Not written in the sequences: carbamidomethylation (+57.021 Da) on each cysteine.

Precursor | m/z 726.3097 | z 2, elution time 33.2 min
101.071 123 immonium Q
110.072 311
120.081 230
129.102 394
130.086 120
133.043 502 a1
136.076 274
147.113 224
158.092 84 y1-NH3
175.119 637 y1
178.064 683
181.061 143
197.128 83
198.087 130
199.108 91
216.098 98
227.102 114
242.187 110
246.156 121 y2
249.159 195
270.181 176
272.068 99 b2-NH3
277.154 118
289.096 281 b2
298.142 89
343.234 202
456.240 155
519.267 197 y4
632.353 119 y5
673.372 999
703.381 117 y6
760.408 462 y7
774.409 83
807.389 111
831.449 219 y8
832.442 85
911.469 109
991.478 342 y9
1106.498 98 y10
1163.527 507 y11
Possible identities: {"CQGDCAGALSWAR": "high"}
Modified residues: only the fixed ones
Elemental formula: C58H90N20O20S2
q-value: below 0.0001
Protein: Prominin-2 (PROM2, Q8N271)
Organism: Homo sapiens
Precursor neutral mass: 1450.605 Da
Residues the ladder does not order: C1-Q2, S10-W11

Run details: Organism of origin: Homo sapiens. Experimental condition: strain: RT-112; material: cultured cells; genotype: HDAC5 overexpression (lentiviral); health: urothelial carcinoma; medium: DMEM GlutaMAX with 10% fetal calf serum. Peptides were produced with trypsin as the protease. Fragmentation by HCD; spectra measured on Q Exactive.